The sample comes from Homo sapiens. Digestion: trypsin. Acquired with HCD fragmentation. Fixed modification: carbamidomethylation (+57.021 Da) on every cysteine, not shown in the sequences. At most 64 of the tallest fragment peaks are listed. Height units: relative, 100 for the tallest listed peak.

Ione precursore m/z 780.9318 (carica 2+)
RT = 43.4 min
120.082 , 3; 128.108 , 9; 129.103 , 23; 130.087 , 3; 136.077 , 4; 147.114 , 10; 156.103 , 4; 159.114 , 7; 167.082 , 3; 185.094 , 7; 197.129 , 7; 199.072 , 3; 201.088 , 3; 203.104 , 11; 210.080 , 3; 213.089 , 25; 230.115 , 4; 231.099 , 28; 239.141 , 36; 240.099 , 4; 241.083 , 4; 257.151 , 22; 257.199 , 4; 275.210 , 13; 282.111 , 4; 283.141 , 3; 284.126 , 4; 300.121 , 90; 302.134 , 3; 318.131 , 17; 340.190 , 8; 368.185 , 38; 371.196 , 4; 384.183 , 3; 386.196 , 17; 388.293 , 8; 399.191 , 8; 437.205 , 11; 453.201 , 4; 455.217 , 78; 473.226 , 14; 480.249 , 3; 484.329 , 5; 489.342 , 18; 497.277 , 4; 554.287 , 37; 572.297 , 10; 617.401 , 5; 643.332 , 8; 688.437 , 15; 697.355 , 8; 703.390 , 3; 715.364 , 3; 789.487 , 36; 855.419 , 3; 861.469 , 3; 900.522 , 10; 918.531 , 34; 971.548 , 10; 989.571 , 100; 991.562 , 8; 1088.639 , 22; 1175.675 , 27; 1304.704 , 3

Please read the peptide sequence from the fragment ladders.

The 2+ precursor at m/z 780.9318 corresponds to a neutral mass of 1559.849 Da.

y ions read from the C-terminal end; the starting point is water plus a proton (19.018):
y1 147.114: +128.096 = K
y2 275.210: +128.096 = K
y3 388.293: +113.083 = L/I
y4 489.342: +101.049 = T
y5 617.401: +128.059 = Q
y6 688.437: +71.036 = A
y7 789.487: +101.050 = T
y8 918.531: +129.044 = E
y9 989.571: +71.040 = A
y10 1088.639: +99.068 = V
y11 1175.675: +87.036 = S
y12 1304.704: +129.029 = E
Delta mass, final y ion to intact peptide (MH+): 256.15 = maybe K + Q; order not shown

Here is the b series, read from the N-terminus and starting from a proton (1.007):
b1 156.103: +155.096 = L/I with the terminal +42.01
b2 257.151: +101.048 = T
b3 386.196: +129.045 = E
b4 473.226: +87.030 = S
b5 572.297: +99.071 = V
b6 643.332: +71.035 = A

The matching peptide is (ac)-ITESVAETAQTIKK; 1559.841 Da is its calculated mass. The masses do not tell L from I, so that choice is not read from the ladders.

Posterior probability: 99%
Fragment ions: y1 at 147.114, y2 at 275.210, y3 at 388.293, y4 at 489.342, y5 at 617.401, y6 at 688.437, y7 at 789.487, y8 at 918.531, y9 at 989.571, y10 at 1088.639, y11 at 1175.675, y12 at 1304.704, y13^2+ at 703.390, b1 at 156.103, b2 at 257.151, b3 at 386.196, b4 at 473.226, b5 at 572.297, b6 at 643.332, y1-H2O at 129.103, y1-NH3 at 130.087, y2-H2O at 257.199, y8-H2O at 900.522, y9-H2O at 971.548, b2-H2O at 239.141, b3-H2O at 368.185, b4-H2O at 455.217, b5-H2O at 554.287, b8-H2O at 855.419, a1 at 128.108, int. AE at 201.088, int. TE-CO at 203.104, int. TE-H2O at 213.089, int. QT at 230.115, int. TE at 231.099, int. AET-H2O at 284.126, int. TES-H2O at 300.121, int. AET at 302.134, int. TES at 318.131